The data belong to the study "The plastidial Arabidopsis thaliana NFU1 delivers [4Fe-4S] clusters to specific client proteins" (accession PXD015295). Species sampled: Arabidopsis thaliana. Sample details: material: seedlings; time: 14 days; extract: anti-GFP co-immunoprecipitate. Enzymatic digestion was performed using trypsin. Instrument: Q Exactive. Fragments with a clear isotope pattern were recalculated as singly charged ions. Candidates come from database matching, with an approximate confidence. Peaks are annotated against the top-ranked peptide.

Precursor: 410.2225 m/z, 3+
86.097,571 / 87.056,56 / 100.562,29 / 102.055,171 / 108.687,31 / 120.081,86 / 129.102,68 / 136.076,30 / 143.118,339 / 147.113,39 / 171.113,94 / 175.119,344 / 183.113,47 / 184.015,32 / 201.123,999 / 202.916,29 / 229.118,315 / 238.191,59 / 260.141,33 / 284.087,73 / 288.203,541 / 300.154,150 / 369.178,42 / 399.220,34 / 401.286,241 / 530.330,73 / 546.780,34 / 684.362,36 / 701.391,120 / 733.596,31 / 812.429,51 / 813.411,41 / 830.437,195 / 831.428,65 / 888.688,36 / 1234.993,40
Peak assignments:
- a_2, 201.123
- imm(L/I), 86.097
- y_2, 288.203
- y_1, 175.119
- int AV-28, 143.118
- b_2, 229.118
- y_3, 401.286
- y_7, 830.437
- imm(E), 102.055
- b_3, 300.154
- y_6, 701.391
- int AV, 171.113
- y_4, 530.330
- imm(N), 87.056
- y_7-18, 812.429
- y_7-17, 813.411
- y_6-17, 684.362
- b_4, 399.220
Candidate sequences:
#1 DLAVEGNEIIR, probability 0.99
Modified residues: none
Calculated monoisotopic mass: 1227.6459 Da
Precursor mass error: -0.2 ppm
Bond coverage: 8 of 10
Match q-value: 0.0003
Protein: Ribulose bisphosphate carboxylase large chain (rbcL, O03042)
Protein's organism: Arabidopsis thaliana
Measured neutral mass: 1227.646 Da
Order taken from the database: D1-L2, G6-N7